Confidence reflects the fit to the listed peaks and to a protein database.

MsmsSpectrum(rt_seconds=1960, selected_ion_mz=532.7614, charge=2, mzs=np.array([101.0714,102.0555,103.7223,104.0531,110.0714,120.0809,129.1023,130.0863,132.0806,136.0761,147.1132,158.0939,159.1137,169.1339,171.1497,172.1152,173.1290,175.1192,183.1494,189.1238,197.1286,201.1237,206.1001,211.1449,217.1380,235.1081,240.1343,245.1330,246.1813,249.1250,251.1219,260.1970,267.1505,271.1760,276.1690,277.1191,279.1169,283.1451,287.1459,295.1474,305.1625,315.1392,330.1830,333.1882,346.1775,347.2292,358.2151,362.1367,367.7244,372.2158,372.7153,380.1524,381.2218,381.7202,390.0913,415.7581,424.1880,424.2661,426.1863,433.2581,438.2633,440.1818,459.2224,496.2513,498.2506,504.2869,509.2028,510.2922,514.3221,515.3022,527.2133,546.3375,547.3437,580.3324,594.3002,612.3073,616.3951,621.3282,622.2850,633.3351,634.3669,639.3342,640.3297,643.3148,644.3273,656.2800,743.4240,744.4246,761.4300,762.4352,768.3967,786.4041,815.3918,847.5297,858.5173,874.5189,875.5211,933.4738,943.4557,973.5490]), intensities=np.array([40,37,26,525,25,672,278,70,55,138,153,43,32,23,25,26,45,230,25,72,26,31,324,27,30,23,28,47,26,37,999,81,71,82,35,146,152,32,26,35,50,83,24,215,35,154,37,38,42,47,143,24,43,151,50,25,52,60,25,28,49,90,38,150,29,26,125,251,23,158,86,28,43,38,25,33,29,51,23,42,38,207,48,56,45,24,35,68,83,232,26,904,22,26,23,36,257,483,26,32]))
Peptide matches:
  MFFEYSIK (confidence 0.99)
Theoretical neutral mass: 1063.5049 Da
Intensity explained: 56%
Cleavages seen: 7 of 7
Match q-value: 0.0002
From protein: Secondary thiamine-phosphate synthase enzyme (MMP1130, Q6LY61)
Residues: 1-8
Protein's organism: Methanococcus maripaludis
Stretches of unproven order: none
Assignments:
102.06 immonium E
104.05 immonium M
120.08 immonium F
129.10 y1-H2O
130.09 y1-NH3
136.08 immonium Y
147.11 y1
173.13 int SI-CO
201.12 int SI
249.13 int FE-CO
251.12 a2
260.20 y2
277.12 int FE
279.12 b2
347.23 y3
424.19 int FFE
426.19 b3
440.18 int FEY
510.29 y4
527.21 int FEYS
621.33 y5-H2O
639.33 y5
768.40 y6-H2O
786.40 y6
933.47 y7

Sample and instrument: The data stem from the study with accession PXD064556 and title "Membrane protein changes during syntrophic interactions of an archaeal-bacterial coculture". The study covers Nitratidesulfovibrio vulgaris str. Hildenborough and Methanococcus maripaludis S2. Proteolytic enzyme: trypsin. Which instrument and fragmentation? Orbitrap Exploris 480 and HCD.